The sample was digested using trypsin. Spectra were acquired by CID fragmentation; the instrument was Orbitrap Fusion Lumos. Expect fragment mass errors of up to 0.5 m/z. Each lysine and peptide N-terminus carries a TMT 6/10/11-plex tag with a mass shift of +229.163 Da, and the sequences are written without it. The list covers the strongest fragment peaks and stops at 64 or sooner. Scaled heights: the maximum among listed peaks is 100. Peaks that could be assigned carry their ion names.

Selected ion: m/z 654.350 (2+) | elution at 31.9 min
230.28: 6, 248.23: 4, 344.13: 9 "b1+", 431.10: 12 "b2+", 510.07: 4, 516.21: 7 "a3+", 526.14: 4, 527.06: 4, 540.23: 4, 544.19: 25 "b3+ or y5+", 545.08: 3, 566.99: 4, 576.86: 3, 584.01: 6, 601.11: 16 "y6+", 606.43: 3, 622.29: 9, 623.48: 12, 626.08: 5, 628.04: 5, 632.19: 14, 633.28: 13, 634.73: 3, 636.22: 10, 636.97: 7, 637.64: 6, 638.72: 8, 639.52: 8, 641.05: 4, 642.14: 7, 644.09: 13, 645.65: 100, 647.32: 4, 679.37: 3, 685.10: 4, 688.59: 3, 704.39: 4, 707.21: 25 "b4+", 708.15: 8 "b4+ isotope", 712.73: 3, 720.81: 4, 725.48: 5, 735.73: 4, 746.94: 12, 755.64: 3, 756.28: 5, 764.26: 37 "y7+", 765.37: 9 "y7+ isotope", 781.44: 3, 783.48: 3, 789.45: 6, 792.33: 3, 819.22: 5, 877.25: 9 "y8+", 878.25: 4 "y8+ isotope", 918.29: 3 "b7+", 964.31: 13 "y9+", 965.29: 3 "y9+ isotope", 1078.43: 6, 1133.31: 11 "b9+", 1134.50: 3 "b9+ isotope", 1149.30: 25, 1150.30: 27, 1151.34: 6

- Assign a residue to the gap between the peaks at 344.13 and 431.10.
  Spacing 86.97 -> serine (S), residue mass 87.03.

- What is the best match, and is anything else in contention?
  * NSLYGPGTNR (prob. 0.99)

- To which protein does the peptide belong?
  U3 small nucleolar RNA-associated protein NOL7 (NOL7, Q9UMY1), residues 196 to 205.

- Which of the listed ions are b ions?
  b1, b2, b4, b7 and b9.

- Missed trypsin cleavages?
  It has none.